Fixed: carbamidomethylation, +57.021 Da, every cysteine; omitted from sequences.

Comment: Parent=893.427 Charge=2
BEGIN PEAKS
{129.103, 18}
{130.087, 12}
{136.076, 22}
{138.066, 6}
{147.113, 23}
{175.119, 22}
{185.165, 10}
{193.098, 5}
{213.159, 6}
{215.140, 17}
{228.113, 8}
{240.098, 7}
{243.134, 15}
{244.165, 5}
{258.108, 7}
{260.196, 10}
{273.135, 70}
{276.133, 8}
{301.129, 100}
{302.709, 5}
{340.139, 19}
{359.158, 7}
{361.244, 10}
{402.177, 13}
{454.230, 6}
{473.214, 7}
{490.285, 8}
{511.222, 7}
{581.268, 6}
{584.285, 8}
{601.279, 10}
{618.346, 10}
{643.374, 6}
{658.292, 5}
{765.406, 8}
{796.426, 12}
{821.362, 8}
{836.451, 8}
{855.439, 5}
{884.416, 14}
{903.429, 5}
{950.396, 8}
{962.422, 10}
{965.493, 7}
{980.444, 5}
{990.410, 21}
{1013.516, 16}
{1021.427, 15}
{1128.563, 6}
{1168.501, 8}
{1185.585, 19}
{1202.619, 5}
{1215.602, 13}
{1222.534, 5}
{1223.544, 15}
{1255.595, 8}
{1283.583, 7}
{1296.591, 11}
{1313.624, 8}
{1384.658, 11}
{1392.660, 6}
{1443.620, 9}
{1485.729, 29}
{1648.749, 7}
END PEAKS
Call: HYTAQGYEAFQETLK - very strong
Molecular formula: C81H116N20O26 | Calculated mass: 1784.8370 Da | Matched intensity: 67% | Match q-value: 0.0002 | From protein: Thioredoxin domain-containing protein 17 (txdc-17, Q9BL27) | Residues: 6-20 | Organism: Caenorhabditis elegans | Precursor neutral mass: 1784.839 Da
Ions assigned: y_1-H2O at 129.103 | y_1-NH3 at 130.087 | imm Y at 136.076 | y_1 at 147.113 | int. TL at 215.140 | int. QE-H2O at 240.098 | int. QE at 258.108 | y_2 at 260.196 | a_2 at 273.135 | int. FQ at 276.133 | b_2 at 301.129 | int. QET at 359.158 | y_3 at 361.244 | b_3 at 402.177 | b_4 at 473.214 | y_4 at 490.285 | b_9 2+ at 511.222 | y_10-H2O 2+ at 584.285 | b_5 at 601.279 | y_5 at 618.346 | b_6 at 658.292 | y_6 at 765.406 | b_7 at 821.362 | y_7 at 836.451 | p-H2O 2+ at 884.416 | b_8 at 950.396 | y_8 at 965.493 | b_9 at 1021.427 | y_9 at 1128.563 | b_10 at 1168.501 | y_10 at 1185.585 | y_11-NH3 at 1296.591 | y_11 at 1313.624 | y_12 at 1384.658 | y_13 at 1485.729

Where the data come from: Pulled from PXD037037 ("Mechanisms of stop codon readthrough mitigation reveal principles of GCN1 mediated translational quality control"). The study covers Caenorhabditis elegans and Homo sapiens. enzyme=trypsin. Tandem mass spectra were obtained on Q Exactive HF by means of HCD fragmentation.